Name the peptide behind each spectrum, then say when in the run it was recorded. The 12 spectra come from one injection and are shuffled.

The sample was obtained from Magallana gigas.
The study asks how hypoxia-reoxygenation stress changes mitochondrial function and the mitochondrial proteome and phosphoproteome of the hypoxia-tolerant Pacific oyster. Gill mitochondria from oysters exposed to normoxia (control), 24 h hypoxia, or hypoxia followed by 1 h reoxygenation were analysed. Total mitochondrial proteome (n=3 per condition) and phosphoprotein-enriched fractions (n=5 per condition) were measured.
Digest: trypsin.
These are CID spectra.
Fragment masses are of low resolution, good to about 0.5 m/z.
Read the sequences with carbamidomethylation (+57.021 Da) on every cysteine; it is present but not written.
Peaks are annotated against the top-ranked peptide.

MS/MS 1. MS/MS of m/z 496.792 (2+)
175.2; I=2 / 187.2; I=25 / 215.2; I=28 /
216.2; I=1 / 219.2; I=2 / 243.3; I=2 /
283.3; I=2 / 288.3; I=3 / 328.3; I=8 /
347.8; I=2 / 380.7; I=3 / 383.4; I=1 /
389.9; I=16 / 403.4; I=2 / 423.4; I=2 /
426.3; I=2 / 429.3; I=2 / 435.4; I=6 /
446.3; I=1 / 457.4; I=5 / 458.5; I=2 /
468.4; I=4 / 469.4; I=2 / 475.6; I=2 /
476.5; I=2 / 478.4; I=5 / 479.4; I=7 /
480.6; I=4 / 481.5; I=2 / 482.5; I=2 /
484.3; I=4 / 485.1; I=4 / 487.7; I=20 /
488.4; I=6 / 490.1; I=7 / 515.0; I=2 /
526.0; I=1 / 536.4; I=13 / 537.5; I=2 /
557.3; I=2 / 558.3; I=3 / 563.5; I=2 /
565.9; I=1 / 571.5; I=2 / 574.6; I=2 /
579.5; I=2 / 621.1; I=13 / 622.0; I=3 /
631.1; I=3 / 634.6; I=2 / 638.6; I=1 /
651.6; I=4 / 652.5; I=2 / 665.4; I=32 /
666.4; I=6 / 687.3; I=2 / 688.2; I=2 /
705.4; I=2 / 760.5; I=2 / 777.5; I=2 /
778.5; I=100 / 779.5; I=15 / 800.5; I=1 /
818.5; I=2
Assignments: 288.3: y2 | 435.4: y3 | 536.4: y4 | 665.4: y5 | 778.5: y6 | 389.9: y6 2+ | 215.2: b2 | 328.3: b3 | 457.4: b4 | 558.3: b5 | 818.5: b7 | 760.5: y6-H2O | 187.2: a2 | 487.7: parent-H2O 2+ | 458.5: b4 isotope | 537.5: y4 isotope | 666.4: y5 isotope | 779.5: y6 isotope
Matches: {"TLIETFLR": "99%"}
Eluted at 111.3 min

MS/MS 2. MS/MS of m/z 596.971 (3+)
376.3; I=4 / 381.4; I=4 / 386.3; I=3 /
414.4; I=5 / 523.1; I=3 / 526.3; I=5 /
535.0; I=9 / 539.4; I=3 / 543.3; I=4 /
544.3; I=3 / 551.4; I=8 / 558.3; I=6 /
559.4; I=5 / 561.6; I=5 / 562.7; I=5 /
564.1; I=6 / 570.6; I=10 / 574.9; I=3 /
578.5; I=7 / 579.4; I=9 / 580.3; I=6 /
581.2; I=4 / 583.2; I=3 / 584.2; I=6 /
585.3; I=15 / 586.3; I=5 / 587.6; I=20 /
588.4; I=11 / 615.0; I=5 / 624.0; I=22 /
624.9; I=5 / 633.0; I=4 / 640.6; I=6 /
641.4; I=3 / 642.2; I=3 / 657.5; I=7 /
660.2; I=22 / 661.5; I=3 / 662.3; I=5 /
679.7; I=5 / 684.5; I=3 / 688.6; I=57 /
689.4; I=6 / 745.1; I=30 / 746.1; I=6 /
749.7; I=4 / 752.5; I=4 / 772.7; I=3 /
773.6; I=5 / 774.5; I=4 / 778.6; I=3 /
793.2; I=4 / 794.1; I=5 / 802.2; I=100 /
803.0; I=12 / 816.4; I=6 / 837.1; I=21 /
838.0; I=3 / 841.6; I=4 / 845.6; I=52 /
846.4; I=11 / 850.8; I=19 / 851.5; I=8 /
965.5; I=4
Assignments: 662.3: y5 | 624.0: y10 2+ | 688.6: y11 2+ | 745.1: y12 2+ | 802.2: y13 2+ | 535.0: y13 3+ | 845.6: y14 2+ | 543.3: b5
Matches: {"VSNLEEQLDVETKER": "99%"}
Eluted at 70.6 min

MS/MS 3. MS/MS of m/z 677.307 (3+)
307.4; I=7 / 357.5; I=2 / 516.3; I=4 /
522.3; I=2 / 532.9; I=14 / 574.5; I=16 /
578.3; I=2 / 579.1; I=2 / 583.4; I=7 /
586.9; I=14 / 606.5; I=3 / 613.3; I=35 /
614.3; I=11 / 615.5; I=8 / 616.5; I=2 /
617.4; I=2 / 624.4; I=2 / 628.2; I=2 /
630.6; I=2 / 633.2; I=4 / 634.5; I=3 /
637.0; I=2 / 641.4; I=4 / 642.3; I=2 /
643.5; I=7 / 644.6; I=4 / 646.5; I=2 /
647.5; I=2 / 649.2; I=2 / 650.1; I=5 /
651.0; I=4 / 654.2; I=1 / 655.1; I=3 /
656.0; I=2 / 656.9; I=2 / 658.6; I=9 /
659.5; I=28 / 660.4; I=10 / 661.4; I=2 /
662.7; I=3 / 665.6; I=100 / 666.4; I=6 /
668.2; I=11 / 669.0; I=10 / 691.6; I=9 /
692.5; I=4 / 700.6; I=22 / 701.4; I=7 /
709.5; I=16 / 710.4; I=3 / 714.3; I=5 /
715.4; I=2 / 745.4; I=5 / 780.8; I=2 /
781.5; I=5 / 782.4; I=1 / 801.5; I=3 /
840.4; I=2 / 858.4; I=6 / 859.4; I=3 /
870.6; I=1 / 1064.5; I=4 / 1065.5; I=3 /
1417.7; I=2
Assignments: 516.3: y4 | 613.3: y5 | 307.4: y5 2+ | 714.3: y6 | 801.5: y7 | 858.4: y8 | 643.5: y12 2+ | 745.4: b7 | 586.9: b11 2+ | 658.6: b13 2+ | 1417.7: b14 | 709.5: b14 2+ | 641.4: b6-NH3 | 606.5: b12-H2O 2+ | 700.6: b14-H2O 2+ | 614.3: y5 isotope | 642.3: b6-NH3 isotope | 715.4: y6 isotope | 859.4: y8 isotope
Matches: {"KASQNESPSNEGSTPPEDR": "99%"}
Eluted at 12.5 min

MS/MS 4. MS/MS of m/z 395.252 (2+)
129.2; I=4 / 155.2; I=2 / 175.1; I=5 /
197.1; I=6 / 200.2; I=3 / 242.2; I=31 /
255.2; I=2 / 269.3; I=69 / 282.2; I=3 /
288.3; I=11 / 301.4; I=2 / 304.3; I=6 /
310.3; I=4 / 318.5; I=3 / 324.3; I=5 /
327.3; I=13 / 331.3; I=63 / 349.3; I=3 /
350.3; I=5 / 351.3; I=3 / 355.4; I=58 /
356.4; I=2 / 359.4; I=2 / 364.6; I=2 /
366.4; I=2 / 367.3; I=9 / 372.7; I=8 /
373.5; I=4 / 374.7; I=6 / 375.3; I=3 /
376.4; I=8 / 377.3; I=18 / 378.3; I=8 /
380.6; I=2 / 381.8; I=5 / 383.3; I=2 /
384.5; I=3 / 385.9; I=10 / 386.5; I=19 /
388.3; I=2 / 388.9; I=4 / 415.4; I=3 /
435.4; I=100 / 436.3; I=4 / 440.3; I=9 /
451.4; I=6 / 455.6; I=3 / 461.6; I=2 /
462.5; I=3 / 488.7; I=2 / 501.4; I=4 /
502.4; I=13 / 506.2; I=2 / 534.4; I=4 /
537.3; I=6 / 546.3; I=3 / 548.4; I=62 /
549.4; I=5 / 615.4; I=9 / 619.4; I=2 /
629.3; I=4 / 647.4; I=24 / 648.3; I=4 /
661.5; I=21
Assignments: 175.1: y1 | 288.3: y2 | 435.4: y3 | 548.4: y4 | 661.5: y5 | 331.3: y5 2+ | 129.2: b2 | 242.2: b3 | 355.4: b4 | 502.4: b5 | 615.4: b6 | 327.3: a4 | 386.5: parent-H2O 2+ | 356.4: b4 isotope | 436.3: y3 isotope | 549.4: y4 isotope
Matches: {"GALLFLR": "99%"}
Eluted at 93.4 min

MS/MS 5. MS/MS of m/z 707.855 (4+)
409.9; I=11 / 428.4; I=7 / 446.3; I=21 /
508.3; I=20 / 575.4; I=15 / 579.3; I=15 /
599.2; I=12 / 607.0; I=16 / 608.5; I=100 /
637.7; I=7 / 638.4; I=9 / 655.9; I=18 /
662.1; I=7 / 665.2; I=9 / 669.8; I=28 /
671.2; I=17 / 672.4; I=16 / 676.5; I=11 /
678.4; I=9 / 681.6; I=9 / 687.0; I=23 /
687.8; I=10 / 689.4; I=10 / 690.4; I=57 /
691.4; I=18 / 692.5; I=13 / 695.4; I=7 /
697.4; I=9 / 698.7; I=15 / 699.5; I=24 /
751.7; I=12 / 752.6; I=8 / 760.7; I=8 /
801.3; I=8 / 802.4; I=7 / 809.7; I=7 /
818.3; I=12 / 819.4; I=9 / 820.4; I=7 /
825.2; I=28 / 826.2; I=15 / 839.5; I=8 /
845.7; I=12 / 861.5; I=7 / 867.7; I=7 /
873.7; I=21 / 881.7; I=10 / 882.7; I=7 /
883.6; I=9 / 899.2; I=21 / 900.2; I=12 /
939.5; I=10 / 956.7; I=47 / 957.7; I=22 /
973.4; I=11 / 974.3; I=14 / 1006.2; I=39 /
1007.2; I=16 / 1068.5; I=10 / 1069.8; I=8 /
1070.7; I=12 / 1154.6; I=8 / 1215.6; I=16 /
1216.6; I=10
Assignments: 446.3: y4 | 575.4: y5 | 690.4: y6 | 818.3: y7 | 409.9: y7 2+ | 751.7: y13 2+ | 873.7: y15 2+ | 973.4: y17 2+ | 883.6: b7 | 607.0: b10 2+ | 899.2: b15 2+ | 956.7: b16 2+ | 1006.2: b17 2+ | 428.4: y4-H2O | 801.3: y7-NH3 | 671.2: b5 or b17 3+ | 691.4: y6 isotope
Matches: {"YNQQHVISLEDVKLEDVQDEGTLR": "99%"}
Eluted at 100.3 min

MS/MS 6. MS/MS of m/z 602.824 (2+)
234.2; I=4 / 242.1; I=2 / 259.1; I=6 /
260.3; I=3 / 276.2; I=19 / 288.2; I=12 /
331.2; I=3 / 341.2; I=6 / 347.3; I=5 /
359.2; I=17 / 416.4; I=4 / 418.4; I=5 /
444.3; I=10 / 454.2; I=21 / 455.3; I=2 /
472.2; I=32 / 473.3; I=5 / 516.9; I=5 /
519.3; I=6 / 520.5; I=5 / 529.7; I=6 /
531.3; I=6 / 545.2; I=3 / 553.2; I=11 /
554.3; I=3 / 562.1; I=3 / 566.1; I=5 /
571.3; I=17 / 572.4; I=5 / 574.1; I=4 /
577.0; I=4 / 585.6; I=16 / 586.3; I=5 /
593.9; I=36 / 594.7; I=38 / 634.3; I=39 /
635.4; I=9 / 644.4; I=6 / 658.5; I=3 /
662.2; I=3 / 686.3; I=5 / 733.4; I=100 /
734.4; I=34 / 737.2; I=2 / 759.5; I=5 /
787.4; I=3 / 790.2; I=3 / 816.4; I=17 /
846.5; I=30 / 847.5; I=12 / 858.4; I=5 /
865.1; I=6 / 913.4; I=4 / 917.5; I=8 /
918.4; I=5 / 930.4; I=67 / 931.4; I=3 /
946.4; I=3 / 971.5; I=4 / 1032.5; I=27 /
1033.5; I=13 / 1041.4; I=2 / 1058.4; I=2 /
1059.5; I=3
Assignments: 234.2: y2 | 347.3: y3 | 418.4: y4 | 519.3: y5 | 634.3: y6 | 733.4: y7 | 846.5: y8 | 917.5: y9 | 1032.5: y10 | 516.9: y10 2+ | 288.2: b3 | 359.2: b4 | 472.2: b5 | 571.3: b6 | 686.3: b7 | 787.4: b8 | 858.4: b9 | 971.5: b10 | 341.2: b4-H2O | 454.2: b5-H2O | 553.2: b6-H2O | 331.2: a4 | 444.3: a5 | 593.9: parent-H2O 2+ | 594.7: parent-NH3 2+ | 455.3: b5-H2O isotope | 473.3: b5 isotope | 554.3: b6-H2O isotope | 572.4: b6 isotope | 635.4: y6 isotope | 734.4: y7 isotope | 847.5: y8 isotope | 918.4: y9 isotope | 1033.5: y10 isotope
Matches: {"TADAIVDTALSK": "99%"}
Eluted at 73.4 min

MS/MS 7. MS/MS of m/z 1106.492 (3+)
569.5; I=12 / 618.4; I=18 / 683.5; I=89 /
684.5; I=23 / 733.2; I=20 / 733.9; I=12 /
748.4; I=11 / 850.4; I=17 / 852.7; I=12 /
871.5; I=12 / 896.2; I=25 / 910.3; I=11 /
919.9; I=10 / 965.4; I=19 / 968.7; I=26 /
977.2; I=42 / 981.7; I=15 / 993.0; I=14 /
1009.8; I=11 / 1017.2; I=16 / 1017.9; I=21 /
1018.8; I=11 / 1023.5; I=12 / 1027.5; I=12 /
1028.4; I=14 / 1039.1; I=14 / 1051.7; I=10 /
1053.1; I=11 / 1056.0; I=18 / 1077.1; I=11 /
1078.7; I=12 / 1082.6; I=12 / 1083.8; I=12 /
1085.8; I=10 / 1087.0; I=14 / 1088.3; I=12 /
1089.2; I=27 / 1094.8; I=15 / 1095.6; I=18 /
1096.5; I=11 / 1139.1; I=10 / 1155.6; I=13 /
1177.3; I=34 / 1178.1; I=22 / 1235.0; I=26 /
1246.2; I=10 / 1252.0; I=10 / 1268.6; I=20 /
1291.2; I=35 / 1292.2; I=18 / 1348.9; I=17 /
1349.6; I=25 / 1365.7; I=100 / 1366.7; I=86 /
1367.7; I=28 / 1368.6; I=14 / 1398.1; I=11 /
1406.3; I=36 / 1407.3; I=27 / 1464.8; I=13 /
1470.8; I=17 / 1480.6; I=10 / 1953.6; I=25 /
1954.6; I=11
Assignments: 618.4: y5 | 1027.5: y8 | 1155.6: y9 | 1268.6: y10 | 1365.7: y11 | 683.5: y11 2+ | 871.5: y14 2+ | 1095.6: y18 2+ | 1177.3: y19 2+ | 1235.0: y20 2+ | 1291.2: y21 2+ | 1348.9: y22 2+ | 1406.3: y23 2+ | 850.4: b7 | 965.4: b8 | 977.2: b16 2+ | 733.2: y6 or y12 2+ | 1464.8: y12 or b24 2+ | 1366.7: y11 isotope
Matches: {"YSQKDDLDYNGYNYNVPLQMYDNNSKR": "90%"}
Eluted at 98.2 min

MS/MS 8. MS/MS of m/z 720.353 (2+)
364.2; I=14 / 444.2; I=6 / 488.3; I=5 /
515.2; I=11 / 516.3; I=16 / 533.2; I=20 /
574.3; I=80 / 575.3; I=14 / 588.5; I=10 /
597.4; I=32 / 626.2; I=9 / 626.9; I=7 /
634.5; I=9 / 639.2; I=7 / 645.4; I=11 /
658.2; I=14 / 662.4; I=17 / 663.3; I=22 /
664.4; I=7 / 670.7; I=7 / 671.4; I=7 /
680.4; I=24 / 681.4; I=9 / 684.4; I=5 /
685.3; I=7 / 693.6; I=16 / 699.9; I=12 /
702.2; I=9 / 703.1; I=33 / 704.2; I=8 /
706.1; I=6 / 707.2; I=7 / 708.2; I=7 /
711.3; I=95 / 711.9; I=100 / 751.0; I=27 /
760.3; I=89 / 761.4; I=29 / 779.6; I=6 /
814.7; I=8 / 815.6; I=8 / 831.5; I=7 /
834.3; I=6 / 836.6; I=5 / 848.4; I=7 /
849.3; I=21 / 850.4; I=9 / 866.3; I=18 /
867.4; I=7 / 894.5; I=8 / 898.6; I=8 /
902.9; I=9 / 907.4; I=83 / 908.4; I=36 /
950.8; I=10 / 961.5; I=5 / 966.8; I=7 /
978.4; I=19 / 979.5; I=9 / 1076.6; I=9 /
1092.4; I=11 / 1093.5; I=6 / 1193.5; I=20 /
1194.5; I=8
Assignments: 364.2: y3 | 574.3: y5 | 703.1: y6 | 760.3: y7 | 907.4: y8 | 978.4: y9 | 1092.4: y10 | 1193.5: y11 | 597.4: y11 2+ | 670.7: y12 2+ | 533.2: b5 | 680.4: b6 | 866.3: b8 | 1076.6: b10 | 685.3: y6-H2O | 961.5: y9-NH3 | 444.2: b4-H2O | 515.2: b5-H2O | 516.3: b5-NH3 | 663.3: b6-NH3 | 848.4: b8-H2O | 849.3: b8-NH3 | 711.3: parent-H2O 2+ | 575.3: y5 isotope | 664.4: b6-NH3 isotope | 681.4: b6 isotope | 704.2: y6 isotope | 761.4: y7 isotope | 850.4: b8-NH3 isotope | 867.4: b8 isotope | 908.4: y8 isotope | 979.5: y9 isotope | 1093.5: y10 isotope | 1194.5: y11 isotope
Matches: {"VFTNAFGEPLGCK": "99%"}
Eluted at 86.4 min

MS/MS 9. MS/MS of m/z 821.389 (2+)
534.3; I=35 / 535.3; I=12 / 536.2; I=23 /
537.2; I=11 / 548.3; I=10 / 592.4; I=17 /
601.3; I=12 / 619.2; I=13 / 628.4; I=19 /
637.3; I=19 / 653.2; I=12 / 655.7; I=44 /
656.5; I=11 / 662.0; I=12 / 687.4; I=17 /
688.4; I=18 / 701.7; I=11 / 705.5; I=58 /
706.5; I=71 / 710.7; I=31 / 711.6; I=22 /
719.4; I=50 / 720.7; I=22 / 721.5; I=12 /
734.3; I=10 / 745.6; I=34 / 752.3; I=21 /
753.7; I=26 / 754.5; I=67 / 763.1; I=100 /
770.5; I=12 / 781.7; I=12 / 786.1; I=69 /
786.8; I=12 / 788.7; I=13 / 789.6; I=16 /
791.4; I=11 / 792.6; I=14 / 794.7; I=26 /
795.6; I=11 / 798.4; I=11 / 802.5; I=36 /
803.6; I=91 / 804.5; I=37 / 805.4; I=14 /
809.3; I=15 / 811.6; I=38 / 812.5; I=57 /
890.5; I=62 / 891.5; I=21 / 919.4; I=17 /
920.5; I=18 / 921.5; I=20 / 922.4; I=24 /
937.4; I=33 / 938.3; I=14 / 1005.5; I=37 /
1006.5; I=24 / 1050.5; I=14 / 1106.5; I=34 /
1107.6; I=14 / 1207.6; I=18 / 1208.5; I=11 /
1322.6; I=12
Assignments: 536.2: y5 | 637.3: y6 | 752.3: y7 | 937.4: y9 | 1050.5: y10 | 592.4: b5 | 705.5: b6 | 890.5: b8 | 1005.5: b9 | 1106.5: b10 | 1207.6: b11 | 1322.6: b12 | 719.4: b13 2+ | 619.2: y6-H2O | 734.3: y7-H2O | 919.4: y9-H2O | 687.4: b6-H2O | 688.4: b6-NH3 | 791.4: a7 | 763.1: b14 2+ or y14-H2O 2+ | 812.5: parent-H2O 2+ | 537.2: y5 isotope | 891.5: b8 isotope | 938.3: y9 isotope | 1006.5: b9 isotope | 1107.6: b10 isotope | 1208.5: b11 isotope
Matches: {"VHLNQLNADTTDDSV": "99%"}
Eluted at 68.5 min

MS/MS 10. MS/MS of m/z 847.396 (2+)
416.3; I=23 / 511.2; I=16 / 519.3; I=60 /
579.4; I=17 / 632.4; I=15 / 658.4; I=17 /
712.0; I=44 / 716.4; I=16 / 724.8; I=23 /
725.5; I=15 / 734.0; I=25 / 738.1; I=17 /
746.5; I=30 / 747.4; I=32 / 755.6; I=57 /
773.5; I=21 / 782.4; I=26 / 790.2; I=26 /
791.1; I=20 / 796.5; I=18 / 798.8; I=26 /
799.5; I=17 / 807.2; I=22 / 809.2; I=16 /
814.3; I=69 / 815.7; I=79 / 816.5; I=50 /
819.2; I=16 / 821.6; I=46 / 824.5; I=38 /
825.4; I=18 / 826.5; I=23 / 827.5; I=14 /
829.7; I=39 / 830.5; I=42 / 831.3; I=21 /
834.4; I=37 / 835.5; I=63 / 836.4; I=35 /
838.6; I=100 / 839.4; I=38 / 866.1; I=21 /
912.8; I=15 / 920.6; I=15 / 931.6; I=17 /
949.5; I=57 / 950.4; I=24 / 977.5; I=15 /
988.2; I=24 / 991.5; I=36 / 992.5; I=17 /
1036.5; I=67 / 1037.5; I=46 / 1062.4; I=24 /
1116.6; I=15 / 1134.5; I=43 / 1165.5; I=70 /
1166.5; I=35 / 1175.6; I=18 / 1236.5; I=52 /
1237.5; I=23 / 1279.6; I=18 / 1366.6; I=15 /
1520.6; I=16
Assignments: 519.3: y4 | 632.4: y5 | 747.4: y6 | 834.4: y7 | 949.5: y8 | 1036.5: y9 | 1165.5: y10 | 1236.5: y11 | 712.0: y12 2+ | 755.6: y13 2+ | 658.4: b6 | 1062.4: b10 | 1175.6: b11 | 746.5: y13-H2O 2+ | 511.2: b5-H2O | 838.6: parent-H2O 2+ | 950.4: y8 isotope | 1037.5: y9 isotope | 1166.5: y10 isotope | 1237.5: y11 isotope
Matches: {"ALSWAESDSDLCLAR": "99%"}
Eluted at 102.3 min

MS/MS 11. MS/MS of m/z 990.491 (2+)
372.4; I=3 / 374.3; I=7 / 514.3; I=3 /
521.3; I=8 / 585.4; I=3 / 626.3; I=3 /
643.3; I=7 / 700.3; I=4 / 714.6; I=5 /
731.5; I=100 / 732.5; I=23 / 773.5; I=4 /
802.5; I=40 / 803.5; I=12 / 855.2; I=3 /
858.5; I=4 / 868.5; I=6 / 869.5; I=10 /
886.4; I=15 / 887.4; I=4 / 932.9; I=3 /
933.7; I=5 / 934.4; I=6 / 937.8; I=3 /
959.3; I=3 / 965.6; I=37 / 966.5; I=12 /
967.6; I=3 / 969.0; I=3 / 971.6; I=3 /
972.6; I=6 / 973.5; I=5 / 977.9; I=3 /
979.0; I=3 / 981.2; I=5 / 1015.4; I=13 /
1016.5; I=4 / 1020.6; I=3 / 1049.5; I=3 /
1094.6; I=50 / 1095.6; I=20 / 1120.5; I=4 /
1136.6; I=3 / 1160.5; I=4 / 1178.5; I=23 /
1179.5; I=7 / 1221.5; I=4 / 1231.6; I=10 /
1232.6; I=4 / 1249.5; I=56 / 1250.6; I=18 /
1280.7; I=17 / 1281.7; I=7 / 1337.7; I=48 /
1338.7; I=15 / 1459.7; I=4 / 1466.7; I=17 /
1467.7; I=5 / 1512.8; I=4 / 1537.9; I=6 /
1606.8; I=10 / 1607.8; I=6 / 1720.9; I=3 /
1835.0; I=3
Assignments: 374.3: y3 | 521.3: y4 | 731.5: y6 | 802.5: y7 | 965.6: y8 | 1094.6: y9 | 1280.7: y10 | 1337.7: y11 | 1466.7: y12 | 1537.9: y13 | 869.5: y15 2+ | 514.3: b5 | 643.3: b6 | 700.3: b7 | 886.4: b8 | 1015.4: b9 | 1178.5: b10 | 1249.5: b11 | 1459.7: b13 | 1606.8: b14 | 626.3: b6-NH3 | 868.5: b8-H2O | 1160.5: b10-H2O | 1231.6: b11-H2O | 1221.5: a11 | 732.5: y6 isotope | 803.5: y7 isotope | 887.4: b8 isotope | 966.5: y8 isotope | 1016.5: b9 isotope | 1095.6: y9 isotope | 1179.5: b10 isotope | 1232.6: b11-H2O isotope | 1250.6: b11 isotope | 1281.7: y10 isotope | 1338.7: y11 isotope | 1467.7: y12 isotope | 1607.8: b14 isotope
Matches: {"IEEAAEGWEYAPLFNLK": "99%"}
Eluted at 143.4 min

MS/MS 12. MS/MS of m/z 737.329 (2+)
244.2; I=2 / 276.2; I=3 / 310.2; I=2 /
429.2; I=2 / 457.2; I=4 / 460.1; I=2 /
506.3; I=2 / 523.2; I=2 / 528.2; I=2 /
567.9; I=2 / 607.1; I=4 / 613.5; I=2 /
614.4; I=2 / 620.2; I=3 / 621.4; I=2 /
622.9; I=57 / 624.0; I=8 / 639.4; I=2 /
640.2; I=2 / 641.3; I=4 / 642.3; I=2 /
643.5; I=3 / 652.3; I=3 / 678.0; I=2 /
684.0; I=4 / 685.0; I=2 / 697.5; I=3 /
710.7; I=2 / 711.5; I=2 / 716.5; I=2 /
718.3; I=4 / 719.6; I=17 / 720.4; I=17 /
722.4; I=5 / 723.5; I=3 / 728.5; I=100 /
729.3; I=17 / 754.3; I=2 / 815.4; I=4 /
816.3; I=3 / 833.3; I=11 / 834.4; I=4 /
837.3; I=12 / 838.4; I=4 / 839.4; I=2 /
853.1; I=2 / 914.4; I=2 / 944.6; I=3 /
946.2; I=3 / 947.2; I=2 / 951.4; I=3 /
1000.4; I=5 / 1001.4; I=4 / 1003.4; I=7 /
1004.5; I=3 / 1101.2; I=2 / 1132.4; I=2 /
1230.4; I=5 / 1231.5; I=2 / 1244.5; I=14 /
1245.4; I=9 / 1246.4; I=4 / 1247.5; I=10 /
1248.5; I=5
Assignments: 276.2: y2 | 506.3: y4 | 722.4: y6 | 837.3: y7 | 1000.4: y8 | 1244.5: y10 | 622.9: y10 2+ | 457.2: b4-NH3 | 620.2: b5-NH3 | 951.4: b8-NH3 | 728.5: parent-H2O 2+ | 838.4: y7 isotope | 1001.4: y8 isotope | 1245.4: y10 isotope
Matches: {"QTPFYDDTTETR": "99%"}
Eluted at 62.1 min